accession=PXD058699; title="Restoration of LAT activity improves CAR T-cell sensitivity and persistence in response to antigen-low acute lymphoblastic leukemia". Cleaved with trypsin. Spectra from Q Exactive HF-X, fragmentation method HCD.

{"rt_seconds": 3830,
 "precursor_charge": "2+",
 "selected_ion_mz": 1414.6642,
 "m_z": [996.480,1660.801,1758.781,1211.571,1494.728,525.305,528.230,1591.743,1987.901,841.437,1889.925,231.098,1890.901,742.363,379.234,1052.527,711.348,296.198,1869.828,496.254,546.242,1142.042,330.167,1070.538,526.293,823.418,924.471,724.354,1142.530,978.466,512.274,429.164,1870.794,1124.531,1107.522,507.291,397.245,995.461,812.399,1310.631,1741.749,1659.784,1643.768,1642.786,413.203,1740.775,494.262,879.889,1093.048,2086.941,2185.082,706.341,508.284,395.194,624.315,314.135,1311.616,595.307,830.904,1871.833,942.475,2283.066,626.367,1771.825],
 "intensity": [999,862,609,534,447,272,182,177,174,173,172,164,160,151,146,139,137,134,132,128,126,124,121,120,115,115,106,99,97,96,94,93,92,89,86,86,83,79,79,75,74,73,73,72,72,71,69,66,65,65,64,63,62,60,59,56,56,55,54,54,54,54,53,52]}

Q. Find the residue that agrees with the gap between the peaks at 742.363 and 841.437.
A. The residue matching the gap of 99.074 is valine (V), residue mass 99.068.

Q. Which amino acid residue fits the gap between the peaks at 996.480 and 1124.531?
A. A gap of 128.051 fits glutamine (Q), residue mass 128.059.

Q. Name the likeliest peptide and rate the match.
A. TEVSEPVVTQPS[Phospho]PSVSQPSTSQSEEK[Label:2H(4)], confident

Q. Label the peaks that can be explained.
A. {"231.098": "b2", "296.198": "internal-PVV", "314.135": "internal-SEP", "330.167": "b3", "397.245": "internal-PVVT", "413.203": "internal-VSEP", "496.254": "y4", "525.305": "internal-PVVTQ", "528.230": "b5-H2O", "546.242": "b5", "624.315": "y5", "711.348": "y6", "724.354": "b7-H2O", "742.363": "b7", "812.399": "y7", "823.418": "b8-H2O", "830.904": "y16-H3PO4(2+)", "841.437": "b8", "879.889": "y16(2+)", "924.471": "b9-H2O", "942.475": "b9", "978.466": "y9-H2O", "996.480": "y9", "1052.527": "b10-H2O", "1070.538": "b10", "1093.048": "y21-H3PO4(2+)", "1107.522": "y10-NH3", "1124.531": "y10", "1142.042": "y21(2+)", "1211.571": "y11", "1310.631": "y12", "1494.728": "y14", "1660.801": "y16-H3PO4", "1740.775": "y16-H2O", "1741.749": "y16-NH3", "1758.781": "y16", "1869.828": "y17-NH3", "1889.925": "y18-H3PO4", "1987.901": "y18", "2086.941": "y19", "2185.082": "y21-H3PO4", "2283.066": "y21"}